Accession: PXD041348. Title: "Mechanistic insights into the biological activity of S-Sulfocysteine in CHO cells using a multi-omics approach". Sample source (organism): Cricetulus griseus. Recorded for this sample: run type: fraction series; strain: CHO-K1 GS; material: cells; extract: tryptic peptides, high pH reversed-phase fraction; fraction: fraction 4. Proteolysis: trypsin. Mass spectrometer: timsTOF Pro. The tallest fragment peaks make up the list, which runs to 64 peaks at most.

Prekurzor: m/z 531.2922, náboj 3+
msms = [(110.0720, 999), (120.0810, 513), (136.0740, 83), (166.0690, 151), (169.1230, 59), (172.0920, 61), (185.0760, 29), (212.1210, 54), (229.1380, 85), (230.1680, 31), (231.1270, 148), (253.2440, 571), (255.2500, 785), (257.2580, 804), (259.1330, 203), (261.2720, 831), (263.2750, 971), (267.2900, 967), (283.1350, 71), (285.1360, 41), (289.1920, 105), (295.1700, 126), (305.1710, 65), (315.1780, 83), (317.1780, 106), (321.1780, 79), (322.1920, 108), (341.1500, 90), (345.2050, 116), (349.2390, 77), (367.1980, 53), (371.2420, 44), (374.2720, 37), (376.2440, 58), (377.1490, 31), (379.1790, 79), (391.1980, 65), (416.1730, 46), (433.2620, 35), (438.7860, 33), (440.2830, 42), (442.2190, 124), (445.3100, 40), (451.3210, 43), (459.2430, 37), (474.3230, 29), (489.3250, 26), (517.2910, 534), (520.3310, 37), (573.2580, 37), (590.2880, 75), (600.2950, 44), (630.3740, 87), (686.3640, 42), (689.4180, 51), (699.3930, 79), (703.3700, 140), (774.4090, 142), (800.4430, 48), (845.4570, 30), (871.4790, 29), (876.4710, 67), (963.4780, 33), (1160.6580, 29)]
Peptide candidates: {"[TMTpro]-PDLSTALMHFR": "99%"}
Modifications: a TMTpro tag on the N-terminus
Calculated mass: 1590.8513 Da
Backbone bonds with an ion: 7 of 10
Peak assignments: y2 322.19, y3 459.24, y4 590.29, y5 703.37, y6 774.41, b2 517.29, b3 630.37, y3-NH3 442.22, y4-NH3 573.26, b4-H2O 699.39, b5-H2O 800.44, b6-H2O 871.48, a1 374.27, int MHF 416.17, imm. H 110.07, imm. F 120.08